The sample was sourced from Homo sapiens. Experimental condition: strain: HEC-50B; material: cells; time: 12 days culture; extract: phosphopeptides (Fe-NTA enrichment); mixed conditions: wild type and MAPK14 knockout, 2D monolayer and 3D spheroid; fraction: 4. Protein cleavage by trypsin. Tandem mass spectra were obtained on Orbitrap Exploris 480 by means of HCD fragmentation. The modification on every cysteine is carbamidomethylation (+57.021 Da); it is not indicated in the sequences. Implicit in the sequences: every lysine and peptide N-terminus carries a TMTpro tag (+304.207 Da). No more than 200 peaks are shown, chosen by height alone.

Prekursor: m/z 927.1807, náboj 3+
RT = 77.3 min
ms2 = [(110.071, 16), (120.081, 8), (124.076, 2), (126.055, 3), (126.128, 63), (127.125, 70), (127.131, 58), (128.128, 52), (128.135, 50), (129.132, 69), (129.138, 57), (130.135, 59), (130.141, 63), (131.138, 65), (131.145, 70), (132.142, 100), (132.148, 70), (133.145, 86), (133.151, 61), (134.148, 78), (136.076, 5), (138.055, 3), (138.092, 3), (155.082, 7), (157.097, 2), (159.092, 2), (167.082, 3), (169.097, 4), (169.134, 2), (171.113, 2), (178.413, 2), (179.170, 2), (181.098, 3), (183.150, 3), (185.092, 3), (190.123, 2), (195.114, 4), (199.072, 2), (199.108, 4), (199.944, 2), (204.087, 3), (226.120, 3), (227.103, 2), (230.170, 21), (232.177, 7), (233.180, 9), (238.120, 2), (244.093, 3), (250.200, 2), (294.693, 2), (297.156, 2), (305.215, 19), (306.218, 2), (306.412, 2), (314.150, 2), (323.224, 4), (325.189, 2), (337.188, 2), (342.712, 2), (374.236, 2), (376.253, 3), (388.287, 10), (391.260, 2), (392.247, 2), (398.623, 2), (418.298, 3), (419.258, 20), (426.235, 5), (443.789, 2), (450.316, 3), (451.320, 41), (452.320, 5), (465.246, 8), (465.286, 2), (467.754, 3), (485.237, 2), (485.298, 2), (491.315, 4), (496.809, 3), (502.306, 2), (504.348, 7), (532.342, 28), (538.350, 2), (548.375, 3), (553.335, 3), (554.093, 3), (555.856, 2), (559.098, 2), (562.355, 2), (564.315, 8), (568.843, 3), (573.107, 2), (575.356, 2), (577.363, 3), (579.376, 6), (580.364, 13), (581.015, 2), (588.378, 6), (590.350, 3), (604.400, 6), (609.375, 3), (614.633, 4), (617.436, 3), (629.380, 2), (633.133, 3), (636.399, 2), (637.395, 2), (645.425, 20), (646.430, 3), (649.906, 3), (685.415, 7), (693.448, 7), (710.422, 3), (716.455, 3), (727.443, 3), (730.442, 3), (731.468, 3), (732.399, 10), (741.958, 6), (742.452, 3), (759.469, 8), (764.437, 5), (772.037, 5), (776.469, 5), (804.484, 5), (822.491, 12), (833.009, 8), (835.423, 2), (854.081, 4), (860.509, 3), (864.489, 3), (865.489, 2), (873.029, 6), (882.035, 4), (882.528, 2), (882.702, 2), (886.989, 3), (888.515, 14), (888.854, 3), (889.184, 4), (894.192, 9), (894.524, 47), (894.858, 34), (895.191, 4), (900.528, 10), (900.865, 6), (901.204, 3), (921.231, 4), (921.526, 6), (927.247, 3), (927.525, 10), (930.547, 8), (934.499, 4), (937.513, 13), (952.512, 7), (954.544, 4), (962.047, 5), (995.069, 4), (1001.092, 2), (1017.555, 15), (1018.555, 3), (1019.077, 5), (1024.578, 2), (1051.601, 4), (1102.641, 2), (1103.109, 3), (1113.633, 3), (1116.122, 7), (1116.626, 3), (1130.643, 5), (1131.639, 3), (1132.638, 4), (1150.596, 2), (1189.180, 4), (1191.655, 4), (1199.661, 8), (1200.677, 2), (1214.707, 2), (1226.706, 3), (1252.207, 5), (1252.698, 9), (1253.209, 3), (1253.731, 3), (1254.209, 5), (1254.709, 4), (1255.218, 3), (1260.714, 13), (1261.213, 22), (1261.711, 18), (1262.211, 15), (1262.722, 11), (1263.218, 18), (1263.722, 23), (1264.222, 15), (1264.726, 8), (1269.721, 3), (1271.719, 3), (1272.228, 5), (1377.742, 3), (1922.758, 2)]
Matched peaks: y1+ 451.320, y2+ 580.364, y3+ 693.448, y4+ 822.491, y5+ 937.513, y6++ 685.415, y7++ 741.958, b1+ 419.258, b2+ 532.342, b3+ 645.425, b4+ 759.469, b5+ 888.515, b6+ 1017.555, b7+ 1130.643, y2-H2O+ 562.355, y4-H2O+ 804.484, y8-H3PO4++ 776.469, y9-H3PO4++ 833.009, y11-H3PO4++ 962.047, y12-H3PO4++ 1019.077, b8-H3PO4+ 1199.661, b10-H3PO4++ 873.029, b11-H3PO4++ 930.547, b12-H3PO4++ 995.069, b13-H3PO4++ 1051.601, b14-H3PO4++ 1116.122, a1+ 391.260, a2+ 504.348, a3+ 617.436, a7+ 1102.641, prec-H3PO4+++ 894.524, internal NE 244.093, cleaved tag 305.215, tag reporter 126.128, tag reporter 127.125, tag reporter 127.131, tag reporter 128.128, tag reporter 128.135, tag reporter 129.132, tag reporter 129.138, tag reporter 130.135, tag reporter 130.141, tag reporter 131.138, tag reporter 131.145, tag reporter 132.142, tag reporter 132.148, tag reporter 133.145, tag reporter 133.151, tag reporter 134.148, cleaved tag isotope 306.218, y1+ isotope 452.320, b3+ isotope 646.430, prec-H3PO4+++ isotope 894.858, prec-H3PO4+++ 2nd isotope 895.191, b6+ isotope 1018.555, b14-H3PO4++ isotope 1116.626, b7+ isotope 1131.639, b7+ 2nd isotope 1132.638
Peptide candidates:
  NLINEELS(+79.97)LKDELEK (prob. 99%)
Bond coverage: 14 of 14 | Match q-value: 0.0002 | Residues whose order the peaks leave open: none